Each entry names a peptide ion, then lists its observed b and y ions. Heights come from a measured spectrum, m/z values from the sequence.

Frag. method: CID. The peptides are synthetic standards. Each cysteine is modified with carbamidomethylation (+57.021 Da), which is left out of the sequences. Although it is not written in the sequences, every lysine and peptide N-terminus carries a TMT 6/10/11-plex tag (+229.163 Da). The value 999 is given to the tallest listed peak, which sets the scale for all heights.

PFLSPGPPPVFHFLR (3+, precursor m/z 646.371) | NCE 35
286.669  20 (y4++)
288.203  20 (y2)
360.203  20 (y5++)
435.271  100 (y3)
458.264  130 (y7++)
474.291  70 (b2)
506.790  190 (y8++)
555.316  829 (y9++)
572.330  110 (y4)
583.827  50 (y10++)
587.375  240 (b3)
632.353  759 (y11++)
674.407  759 (b4)
675.870  320 (y12++)
719.399  110 (y5)
732.411  10 (y13++)
751.922  50 (b12++)
771.460  20 (b5)
805.946  10 (y14++)
818.467  40 (y6)
825.456  50 (b13++)
828.482  999 (b6)
881.998  60 (b14++)
915.520  450 (y7)
925.534  50 (b7)
1012.573  589 (y8)
1109.625  80 (y9)
1166.647  60 (y10)
1218.708  10 (b10)
1263.700  10 (y11)

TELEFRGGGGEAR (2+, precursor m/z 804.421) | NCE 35
246.156  364 (y2)
331.218  62 (b1)
432.220  94 (y4)
453.731  104 (y9++)
460.260  260 (b2)
489.242  42 (y5)
503.282  42 (b6++)
518.252  10 (y10++)
546.263  83 (y6)
573.345  156 (b3)
574.794  333 (y11++)
588.814  21 (b9++)
603.284  427 (y7)
617.325  42 (b10++)
639.315  52 (y12++)
681.846  291 (b11++)
702.387  739 (b4)
717.365  468 (b12++)
759.386  42 (y8)
849.456  104 (b5)
906.454  416 (y9)
1005.557  219 (b6)
1035.497  21 (y10)
1062.578  31 (b7)
1119.600  31 (b8)
1148.581  125 (y11)
1176.621  31 (b9)
1233.642  73 (b10)
1277.623  21 (y12)
1362.685  999 (b11)
1433.722  208 (b12)

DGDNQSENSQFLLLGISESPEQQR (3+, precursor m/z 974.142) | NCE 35
345.197  48 (b1)
402.219  48 (b2)
431.236  48 (y3)
517.246  48 (b3)
537.265  48 (y9++)
560.279  48 (y4)
657.331  999 (y5)
744.363  666 (y6)
759.347  143 (b5)
808.936  48 (y14++)
846.379  143 (b6)
873.406  381 (y7)
916.481  333 (y16++)
960.438  285 (y8)
1038.024  48 (y18++)
1073.522  143 (y9)
1089.465  95 (b8)
1130.544  381 (y10)
1176.497  95 (b9)
1243.628  48 (y11)
1288.615  48 (y23++)
1304.555  95 (b10)
1356.712  48 (y12)
1451.624  95 (b11)
1564.708  95 (b12)
1677.792  143 (b13)
1790.876  95 (b14)

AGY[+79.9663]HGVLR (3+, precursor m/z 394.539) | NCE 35
175.119  100 (y1)
288.203  150 (y2)
291.180  170 (y5++)
301.207  10 (b1)
358.229  70 (b2)
369.662  999 (b4++)
387.271  100 (y3)
398.173  80 (b5++)
412.694  20 (y6++)
441.205  50 (y7++)
444.293  899 (y4)
447.707  280 (b6++)
504.249  150 (b7++)
581.352  20 (y5)
601.258  140 (b3)

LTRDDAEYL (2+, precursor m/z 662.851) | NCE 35
295.165  80 (y2)
343.254  40 (b1)
358.219  310 (b4++)
415.732  809 (b5++)
444.302  40 (b2)
451.251  130 (b6++)
495.245  20 (y4)
515.772  979 (b7++)
597.304  999 (b8++)
600.403  20 (b3)
610.272  20 (y5)
715.430  50 (b4)
830.457  50 (b5)
881.400  10 (y7)
901.494  20 (b6)
982.448  60 (y8)
1030.537  140 (b7)
1193.600  30 (b8)